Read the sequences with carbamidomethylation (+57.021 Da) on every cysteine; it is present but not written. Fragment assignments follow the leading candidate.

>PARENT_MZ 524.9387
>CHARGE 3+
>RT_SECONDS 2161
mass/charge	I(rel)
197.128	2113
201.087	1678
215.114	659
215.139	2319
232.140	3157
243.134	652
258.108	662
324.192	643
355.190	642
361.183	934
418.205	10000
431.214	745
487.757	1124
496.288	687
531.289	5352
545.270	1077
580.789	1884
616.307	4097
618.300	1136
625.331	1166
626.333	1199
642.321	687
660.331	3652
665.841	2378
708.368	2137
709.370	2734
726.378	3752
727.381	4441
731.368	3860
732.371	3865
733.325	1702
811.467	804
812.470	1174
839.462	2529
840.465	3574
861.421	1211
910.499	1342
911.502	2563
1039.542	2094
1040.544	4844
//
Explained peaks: 618.300: y4+; 733.325: y5+; 861.421: y6+; 431.214: y6++; 487.757: y7++; 545.270: y8++; 580.789: y9++; 616.307: y10++; 665.841: y11++; 243.134: b2+; 324.192: b3-H2O+; 215.139: a2+; 258.108: int(AAD)
First choice: EIVAADLKDWQER
Confidence in the match: 0.99
Mods: none; Calculated monoisotopic mass: 1571.7944 Da; Mass error: -0.1 ppm; Bond coverage: 8 of 12; From protein: Uncharacterized protein (CTHT_0040070, G0S8R5); Location: 370-382; Stretches of unproven order: E1-I2, W10-R13
Probably mixed in: RPIEETLAEIGEGR, charge 3, m/z 523.95; its peaks: 232.140: y2+; 361.183: y3+; 418.205: y4+; 496.288: b4+; 531.289: y5+; 625.331: b5+; 660.331: y6+; 726.378: b6+; 731.368: y7+; 839.462: b7+; 910.499: b8+; 1039.542: b9+

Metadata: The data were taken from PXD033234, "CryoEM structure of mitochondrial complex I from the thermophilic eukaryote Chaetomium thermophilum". Sample from Thermochaetoides thermophila. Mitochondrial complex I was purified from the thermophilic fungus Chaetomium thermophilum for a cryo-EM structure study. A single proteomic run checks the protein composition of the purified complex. Sample details: material: purified mitochondrial complex I. Proteins were digested with trypsin. MS/MS on Orbitrap Fusion Lumos, fragmentation by HCD.